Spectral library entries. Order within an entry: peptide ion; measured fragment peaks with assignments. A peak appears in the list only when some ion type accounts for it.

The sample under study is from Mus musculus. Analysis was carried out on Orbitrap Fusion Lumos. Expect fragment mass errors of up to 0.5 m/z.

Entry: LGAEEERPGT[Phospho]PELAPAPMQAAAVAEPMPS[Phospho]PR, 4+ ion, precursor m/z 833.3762
> 214.10, 170 a3+
> 242.03, 157 b3+
> 272.12, 486 y2+
> 438.20, 343 y4-H3PO4+
> 500.27, 187 b5+
> 536.27, 240 y4+
> 666.27, 999 y6-H3PO4+
> 681.28, 141 b13-H3PO4++
> 717.22, 192 b14-H3PO4++
> 764.37, 287 y6+
> 785.35, 284 b7+
> 850.11, 481 b16++
> 866.41, 443 y8-H3PO4+
> 867.35, 160 y8-H3PO4+ isotope
> 964.35, 242 y8+
> 965.27, 190 y8+ isotope
> 1063.45, 160 y9+
> 1134.99, 221 b22++ or b23-H3PO4++
Estimated probability: 0.99

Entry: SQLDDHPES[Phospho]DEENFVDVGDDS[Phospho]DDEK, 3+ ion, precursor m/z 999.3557
> 216.08, 486 b2+
> 276.09, 272 y2+
> 329.07, 254 b3+
> 391.17, 196 y3+
> 427.12, 158 b4-NH3+
> 506.14, 198 y4+
> 575.09, 248 y5-H3PO4+
> 618.31, 167 b11-H3PO4++
> 673.08, 156 y5+
> 690.21, 510 y6-H3PO4+
> 691.15, 162 y6-H3PO4+ isotope
> 696.25, 461 b6+
> 697.17, 184 b6+ isotope
> 805.08, 425 y7-H3PO4+
> 862.42, 999 b14++
> 961.29, 373 y9-H3PO4+
> 1059.20, 251 y9+
> 1076.32, 550 y10-H3PO4+
> 1077.36, 328 y10-H3PO4+ isotope
> 1106.38, 190 b10-H3PO4+
> 1175.44, 233 y11-H3PO4+
> 1176.48, 155 y11-H3PO4+ isotope
> 1235.50, 240 b11-H3PO4+
Estimated probability: 0.98

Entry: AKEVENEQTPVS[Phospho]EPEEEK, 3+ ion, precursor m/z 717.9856
> 129.11, 999 y1-H2O+
> 147.08, 169 y1+
> 200.15, 183 b2+
> 276.15, 289 y2+
> 329.09, 145 b3+
> 405.21, 165 y3+
> 428.23, 158 b4+
> 513.37, 604 y9-H3PO4++
> 554.95, 250 b10-H2O++
> 557.24, 217 b5+
> 562.39, 528 y9++
> 631.22, 822 y5+
> 632.22, 275 y5+ isotope
> 654.28, 271 b6-NH3+
> 671.36, 153 b6+
> 800.29, 169 b7+
> 829.30, 621 y7-H3PO4+
> 830.32, 190 y7-H3PO4+ isotope
> 910.37, 149 b8-H2O+ or y7-NH3+
> 927.35, 164 y7+
> 928.42, 547 b8+ or y8-H3PO4+
> 1123.45, 141 y9+
> 1126.55, 227 b10+
Estimated probability: 0.99

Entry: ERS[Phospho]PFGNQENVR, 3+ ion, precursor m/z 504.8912
> 175.08, 873 y1+
> 269.15, 416 b2-NH3+
> 274.16, 688 y2+
> 286.22, 661 b2+
> 435.11, 581 b3-H2O+ or b7++
> 517.29, 999 y4+
> 645.35, 554 y5+
Estimated probability: 0.99